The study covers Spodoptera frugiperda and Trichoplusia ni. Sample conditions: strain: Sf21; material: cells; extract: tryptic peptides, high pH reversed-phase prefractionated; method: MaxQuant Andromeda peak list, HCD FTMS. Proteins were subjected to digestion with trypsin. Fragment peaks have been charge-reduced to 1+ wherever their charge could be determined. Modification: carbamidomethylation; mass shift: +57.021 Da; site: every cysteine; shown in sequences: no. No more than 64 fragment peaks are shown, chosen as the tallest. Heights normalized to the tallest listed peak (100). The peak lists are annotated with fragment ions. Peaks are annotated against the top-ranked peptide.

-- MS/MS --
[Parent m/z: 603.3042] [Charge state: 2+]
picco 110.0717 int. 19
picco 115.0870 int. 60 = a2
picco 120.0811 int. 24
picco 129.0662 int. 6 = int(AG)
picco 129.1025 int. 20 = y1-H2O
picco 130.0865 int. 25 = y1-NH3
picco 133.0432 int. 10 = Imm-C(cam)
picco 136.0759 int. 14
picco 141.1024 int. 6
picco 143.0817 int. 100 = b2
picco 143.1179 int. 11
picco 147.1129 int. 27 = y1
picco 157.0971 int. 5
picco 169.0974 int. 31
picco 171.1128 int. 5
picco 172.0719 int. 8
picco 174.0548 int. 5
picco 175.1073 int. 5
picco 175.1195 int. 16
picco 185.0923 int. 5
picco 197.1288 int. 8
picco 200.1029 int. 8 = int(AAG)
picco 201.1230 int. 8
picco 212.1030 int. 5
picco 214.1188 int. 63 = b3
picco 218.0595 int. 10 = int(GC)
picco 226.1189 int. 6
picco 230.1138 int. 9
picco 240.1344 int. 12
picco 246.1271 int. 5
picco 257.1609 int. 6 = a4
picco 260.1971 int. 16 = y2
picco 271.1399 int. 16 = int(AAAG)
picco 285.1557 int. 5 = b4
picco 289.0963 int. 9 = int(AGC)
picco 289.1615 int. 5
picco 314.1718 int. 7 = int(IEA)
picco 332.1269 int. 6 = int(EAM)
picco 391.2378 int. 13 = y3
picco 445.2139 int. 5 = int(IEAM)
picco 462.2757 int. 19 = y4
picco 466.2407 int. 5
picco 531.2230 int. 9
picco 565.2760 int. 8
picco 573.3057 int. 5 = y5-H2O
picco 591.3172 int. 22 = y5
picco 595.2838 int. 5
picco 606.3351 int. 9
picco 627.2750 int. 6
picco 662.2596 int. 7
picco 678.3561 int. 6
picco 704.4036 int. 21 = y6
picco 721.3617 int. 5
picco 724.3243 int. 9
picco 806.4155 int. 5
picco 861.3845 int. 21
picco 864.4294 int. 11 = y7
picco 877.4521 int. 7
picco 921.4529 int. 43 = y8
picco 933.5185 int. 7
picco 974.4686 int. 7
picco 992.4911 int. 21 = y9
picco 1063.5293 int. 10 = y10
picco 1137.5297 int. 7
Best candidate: AAAAGCIEAMLK (confident, 99%)
Mods: only the fixed ones | Formula: C50H88N14O16S2 | Monoisotopic mass: 1204.5944 Da | Error: -0.5 ppm | Matched intensity: 63% | Backbone bonds with an ion: 10 of 11 | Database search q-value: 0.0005 | Stretches of unproven order: none